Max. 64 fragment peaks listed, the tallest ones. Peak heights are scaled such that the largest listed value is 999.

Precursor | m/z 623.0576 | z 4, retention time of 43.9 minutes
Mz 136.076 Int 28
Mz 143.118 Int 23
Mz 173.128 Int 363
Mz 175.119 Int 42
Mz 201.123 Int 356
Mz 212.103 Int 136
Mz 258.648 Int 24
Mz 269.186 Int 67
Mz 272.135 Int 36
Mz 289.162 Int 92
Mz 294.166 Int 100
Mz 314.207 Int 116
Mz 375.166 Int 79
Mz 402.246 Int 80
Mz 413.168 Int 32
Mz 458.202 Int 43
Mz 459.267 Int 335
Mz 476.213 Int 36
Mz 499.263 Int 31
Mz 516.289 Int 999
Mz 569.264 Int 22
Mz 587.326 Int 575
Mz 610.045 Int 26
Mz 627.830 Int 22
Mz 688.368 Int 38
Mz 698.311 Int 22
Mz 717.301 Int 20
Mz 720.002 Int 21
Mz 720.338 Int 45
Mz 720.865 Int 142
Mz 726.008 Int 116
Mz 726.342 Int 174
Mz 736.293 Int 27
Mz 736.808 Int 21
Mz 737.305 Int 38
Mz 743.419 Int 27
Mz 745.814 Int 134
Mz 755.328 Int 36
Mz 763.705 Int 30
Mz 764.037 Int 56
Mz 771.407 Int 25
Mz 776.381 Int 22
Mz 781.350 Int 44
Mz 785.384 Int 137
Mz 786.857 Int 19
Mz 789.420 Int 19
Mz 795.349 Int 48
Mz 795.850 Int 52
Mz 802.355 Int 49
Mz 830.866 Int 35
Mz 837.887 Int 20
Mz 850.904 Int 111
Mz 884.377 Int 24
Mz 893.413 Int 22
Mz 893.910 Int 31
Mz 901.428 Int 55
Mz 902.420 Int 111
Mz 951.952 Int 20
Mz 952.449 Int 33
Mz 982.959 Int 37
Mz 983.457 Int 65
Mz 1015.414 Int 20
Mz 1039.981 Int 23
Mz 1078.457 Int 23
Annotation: 175.119: y1, 289.162: y2, 402.246: y3, 459.267: y4, 516.289: y5, 258.648: y5²⁺, 587.326: y6, 294.166: y6²⁺, 743.419: y8, 627.830: y12²⁺, 720.865: y14²⁺, 785.384: y15²⁺, 850.904: y16²⁺, 901.428: y17²⁺, 982.959: y18²⁺, 1039.981: y19²⁺, 726.008: y20³⁺, 763.705: y21³⁺, 201.123: b2, 314.207: b3, 688.368: b6, 789.420: b7, 902.420: b16²⁺, 951.952: b17²⁺, 272.135: y2-NH3, 499.263: y5-NH3, 776.381: y15-H2O²⁺, 771.407: b7-H2O, 893.413: b16-H2O²⁺, 173.128: a2, 212.103: int(PN), 375.166: int(PNY), 413.168: int(PEEG), 476.213: int(PNYT), 736.293: int(PNYTME), 136.076: Y immonium, 726.342: y20³⁺ isotope, 764.037: y21³⁺ isotope, 893.910: b16-H2O²⁺ isotope, 952.449: b17²⁺ isotope, 983.457: y18²⁺ isotope
Interpretation: SLLPNYTMEGERPEEGVAGGLNR (prob. 0.99)
Modified residues: none | Monoisotopic mass: 2488.2016 Da | Error: -0.1 ppm | Share of listed intensity explained: 85% | From protein: Ribosome quality control complex subunit TCF25 (TCF25, Q9BQ70) | Protein positions: 616-638 | Observed mass: 2488.201 Da | Stretches of unproven order: S1-L2, G10-E11, R12-E15

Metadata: Sampled organism(s): Homo sapiens. Proteins were subjected to digestion with trypsin. The method of fragmentation was HCD.